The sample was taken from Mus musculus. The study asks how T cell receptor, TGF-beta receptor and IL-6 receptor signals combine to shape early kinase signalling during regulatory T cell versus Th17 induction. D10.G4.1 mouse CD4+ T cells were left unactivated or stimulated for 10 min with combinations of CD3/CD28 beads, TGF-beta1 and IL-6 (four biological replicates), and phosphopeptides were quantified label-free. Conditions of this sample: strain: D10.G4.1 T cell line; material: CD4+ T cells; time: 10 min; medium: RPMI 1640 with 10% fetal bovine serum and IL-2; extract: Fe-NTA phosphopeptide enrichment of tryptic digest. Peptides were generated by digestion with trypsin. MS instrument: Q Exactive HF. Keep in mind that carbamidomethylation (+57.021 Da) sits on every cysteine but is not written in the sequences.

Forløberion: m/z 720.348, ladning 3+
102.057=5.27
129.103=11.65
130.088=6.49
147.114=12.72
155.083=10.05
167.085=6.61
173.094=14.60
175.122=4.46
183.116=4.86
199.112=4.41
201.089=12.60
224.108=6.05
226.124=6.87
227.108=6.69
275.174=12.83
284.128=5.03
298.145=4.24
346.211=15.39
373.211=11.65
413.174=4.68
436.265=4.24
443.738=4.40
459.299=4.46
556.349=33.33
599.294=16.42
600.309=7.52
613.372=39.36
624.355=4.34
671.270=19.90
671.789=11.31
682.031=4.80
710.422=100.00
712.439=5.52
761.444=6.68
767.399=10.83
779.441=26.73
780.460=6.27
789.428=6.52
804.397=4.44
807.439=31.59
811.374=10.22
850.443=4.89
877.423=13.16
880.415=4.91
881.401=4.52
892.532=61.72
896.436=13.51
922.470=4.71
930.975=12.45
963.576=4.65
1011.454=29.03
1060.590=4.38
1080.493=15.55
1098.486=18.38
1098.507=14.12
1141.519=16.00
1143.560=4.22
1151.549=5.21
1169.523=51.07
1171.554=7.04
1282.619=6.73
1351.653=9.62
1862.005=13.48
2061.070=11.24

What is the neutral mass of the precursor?
2158.022 Da, obtained as 3 × (m/z − 1.00728).

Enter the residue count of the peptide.
Residue count: 21.

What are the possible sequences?
AENQRPAEDSALS(ph)PGPLAGAK (99%)

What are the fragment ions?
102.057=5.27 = Imm-E
129.103=11.65 = y1-H2O
130.088=6.49 = y1-NH3
147.114=12.72 = y1
155.083=10.05 = internal PG
167.085=6.61 = ?
173.094=14.60 = a2
175.122=4.46 = ?
183.116=4.86 = ?
199.112=4.41 = ?
201.089=12.60 = b2
224.108=6.05 = ?
226.124=6.87 = ?
227.108=6.69 = ?
275.174=12.83 = y3
284.128=5.03 = ?
298.145=4.24 = internal PAE
346.211=15.39 = y4
373.211=11.65 = ?
413.174=4.68 = ?
436.265=4.24 = ?
443.738=4.40 = ?
459.299=4.46 = y5
556.349=33.33 = y6
599.294=16.42 = b5
600.309=7.52 = ?
613.372=39.36 = y7
624.355=4.34 = ?
671.270=19.90 = ?
671.789=11.31 = ?
682.031=4.80 = ?
710.422=100.00 = y8
712.439=5.52 = ?
761.444=6.68 = ?
767.399=10.83 = b7
779.441=26.73 = y9-H3PO4
780.460=6.27 = ?
789.428=6.52 = ?
804.397=4.44 = ?
807.439=31.59 = ?
811.374=10.22 = ?
850.443=4.89 = ?
877.423=13.16 = y9
880.415=4.91 = ?
881.401=4.52 = ?
892.532=61.72 = y10-H3PO4
896.436=13.51 = b8
922.470=4.71 = b19-H3PO4^2
930.975=12.45 = y19-H3PO4^2
963.576=4.65 = y11-H3PO4
1011.454=29.03 = b9
1060.590=4.38 = ?
1080.493=15.55 = b10-H2O
1098.486=18.38 = b10
1098.507=14.12 = ?
1141.519=16.00 = ?
1143.560=4.22 = ?
1151.549=5.21 = ?
1169.523=51.07 = b11
1171.554=7.04 = ?
1282.619=6.73 = b12
1351.653=9.62 = b13-H3PO4
1862.005=13.48 = ?
2061.070=11.24 = ?

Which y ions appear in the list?
y1, y3, y4, y5, y6, y7, y8 and y9.